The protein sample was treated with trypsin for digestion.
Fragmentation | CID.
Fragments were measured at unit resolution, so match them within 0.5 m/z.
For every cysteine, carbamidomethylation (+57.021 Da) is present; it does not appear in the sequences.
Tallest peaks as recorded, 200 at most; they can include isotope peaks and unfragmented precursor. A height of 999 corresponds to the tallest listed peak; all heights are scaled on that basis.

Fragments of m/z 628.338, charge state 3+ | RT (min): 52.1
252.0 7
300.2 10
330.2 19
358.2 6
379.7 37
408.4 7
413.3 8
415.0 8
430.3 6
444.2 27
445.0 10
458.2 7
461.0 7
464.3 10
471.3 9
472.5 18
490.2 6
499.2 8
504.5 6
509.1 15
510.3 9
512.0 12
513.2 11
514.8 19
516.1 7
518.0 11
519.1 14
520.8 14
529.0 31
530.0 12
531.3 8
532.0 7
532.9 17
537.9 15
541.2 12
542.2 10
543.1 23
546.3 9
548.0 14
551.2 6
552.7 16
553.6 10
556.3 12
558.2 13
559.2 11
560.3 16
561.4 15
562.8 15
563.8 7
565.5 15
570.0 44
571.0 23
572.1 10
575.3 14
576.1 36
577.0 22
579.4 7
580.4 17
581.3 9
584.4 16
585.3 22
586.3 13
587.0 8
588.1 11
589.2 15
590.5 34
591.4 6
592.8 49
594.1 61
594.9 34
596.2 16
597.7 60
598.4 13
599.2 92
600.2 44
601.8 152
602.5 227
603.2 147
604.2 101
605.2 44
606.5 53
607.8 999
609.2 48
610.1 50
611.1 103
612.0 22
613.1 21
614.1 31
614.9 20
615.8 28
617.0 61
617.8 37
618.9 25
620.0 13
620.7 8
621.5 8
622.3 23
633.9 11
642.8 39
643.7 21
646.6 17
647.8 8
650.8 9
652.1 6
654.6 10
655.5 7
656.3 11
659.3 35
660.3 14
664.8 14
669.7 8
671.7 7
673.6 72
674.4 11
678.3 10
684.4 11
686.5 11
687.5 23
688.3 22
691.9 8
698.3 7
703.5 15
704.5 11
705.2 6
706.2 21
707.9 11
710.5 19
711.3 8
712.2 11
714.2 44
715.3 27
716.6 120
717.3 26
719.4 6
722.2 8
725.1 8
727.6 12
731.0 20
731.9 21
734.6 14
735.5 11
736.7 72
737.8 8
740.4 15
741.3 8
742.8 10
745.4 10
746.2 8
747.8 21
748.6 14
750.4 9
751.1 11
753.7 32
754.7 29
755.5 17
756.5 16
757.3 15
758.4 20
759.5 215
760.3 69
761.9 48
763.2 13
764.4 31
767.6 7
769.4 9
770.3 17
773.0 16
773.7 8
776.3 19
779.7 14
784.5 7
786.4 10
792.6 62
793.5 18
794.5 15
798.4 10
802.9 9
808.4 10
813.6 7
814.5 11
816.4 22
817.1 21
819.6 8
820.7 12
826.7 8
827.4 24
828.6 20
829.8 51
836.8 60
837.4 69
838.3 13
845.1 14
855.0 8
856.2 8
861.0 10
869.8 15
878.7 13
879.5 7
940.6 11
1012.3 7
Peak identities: nothing assigned
Best hit: unidentified